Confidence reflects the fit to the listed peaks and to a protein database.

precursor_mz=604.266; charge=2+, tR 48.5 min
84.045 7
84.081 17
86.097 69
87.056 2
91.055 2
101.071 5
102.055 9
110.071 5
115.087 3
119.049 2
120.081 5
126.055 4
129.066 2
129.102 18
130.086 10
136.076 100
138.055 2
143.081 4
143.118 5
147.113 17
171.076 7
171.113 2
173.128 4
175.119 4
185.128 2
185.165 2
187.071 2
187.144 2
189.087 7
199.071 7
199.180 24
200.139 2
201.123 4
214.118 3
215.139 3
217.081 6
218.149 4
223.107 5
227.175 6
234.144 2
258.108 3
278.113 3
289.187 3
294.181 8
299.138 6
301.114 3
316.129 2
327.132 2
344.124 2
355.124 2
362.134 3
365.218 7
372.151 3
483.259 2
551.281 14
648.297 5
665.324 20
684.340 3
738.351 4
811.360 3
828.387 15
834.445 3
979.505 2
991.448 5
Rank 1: ESYYNGEAFK
Match confidence: almost certain
Modified residues: none | Theoretical neutral mass: 1206.5193 Da | Explained intensity: 60% | Backbone bonds with an ion: 7 of 9 | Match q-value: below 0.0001
Annotated peaks: 84.05 E-H2O immonium, 84.08 K-NH3 immonium, 87.06 N immonium, 102.06 a1, 120.08 F immonium, 129.10 y1-H2O, 130.09 y1-NH3, 136.08 Y immonium, 147.11 y1, 187.07 internal GE, 189.09 a2, 199.07 b2-H2O, 217.08 b2, 258.11 internal GEA, 278.11 internal YN, 294.18 y2, 299.14 internal YY-CO, 301.11 internal NGE, 327.13 internal YY, 362.13 b3-H2O, 365.22 y3, 372.15 internal NGEA, 551.28 y5, 648.30 y6-NH3, 665.32 y6, 811.36 y7-NH3, 828.39 y7, 991.45 y8

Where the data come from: The sample originates from Sparus aurata. Experimental condition: material: skin mucus; treatment: hypoxia. The sample was digested using trypsin. The data come from Q Exactive.